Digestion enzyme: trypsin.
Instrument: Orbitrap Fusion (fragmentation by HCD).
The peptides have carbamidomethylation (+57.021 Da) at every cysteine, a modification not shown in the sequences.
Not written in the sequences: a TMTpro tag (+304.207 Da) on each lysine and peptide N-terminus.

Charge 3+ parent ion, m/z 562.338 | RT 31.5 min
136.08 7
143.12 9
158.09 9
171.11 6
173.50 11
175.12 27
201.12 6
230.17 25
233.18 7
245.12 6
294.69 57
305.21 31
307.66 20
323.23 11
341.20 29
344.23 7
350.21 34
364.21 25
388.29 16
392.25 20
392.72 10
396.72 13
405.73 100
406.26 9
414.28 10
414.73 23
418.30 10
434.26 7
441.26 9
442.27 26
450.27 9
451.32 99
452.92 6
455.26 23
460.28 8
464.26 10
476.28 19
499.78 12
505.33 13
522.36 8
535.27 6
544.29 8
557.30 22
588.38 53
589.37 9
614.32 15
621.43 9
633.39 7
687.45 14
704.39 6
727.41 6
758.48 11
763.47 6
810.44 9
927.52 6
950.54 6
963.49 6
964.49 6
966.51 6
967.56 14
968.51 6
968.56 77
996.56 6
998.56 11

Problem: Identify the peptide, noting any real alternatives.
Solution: HDGITVAVHK (99%)

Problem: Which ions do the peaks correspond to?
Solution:
y(1)+ 451.32
y(2)+ 588.38
y(2)++ 294.69
y(3)+ 687.45
y(3)++ 344.23
y(4)+ 758.48
b(1)+ 442.27
b(2)+ 557.30
b(3)+ 614.32
b(3)++ 307.66
b(4)+ 727.41
b(4)++ 364.21
b(5)++ 414.73
b(6)+ 927.52
b(6)++ 464.26
b(7)+ 998.56
b(7)++ 499.78
b(5)-H2O+ 810.44
b(5)-H2O++ 405.73
b(6)-H2O++ 455.26
a(1)+ 414.28
int GI-CO 143.12
int GI 171.11
int TV 201.12
whole tag 305.21

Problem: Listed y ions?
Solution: y1, y2, y3 and y4.

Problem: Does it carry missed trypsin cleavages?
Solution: Missed cleavages: none.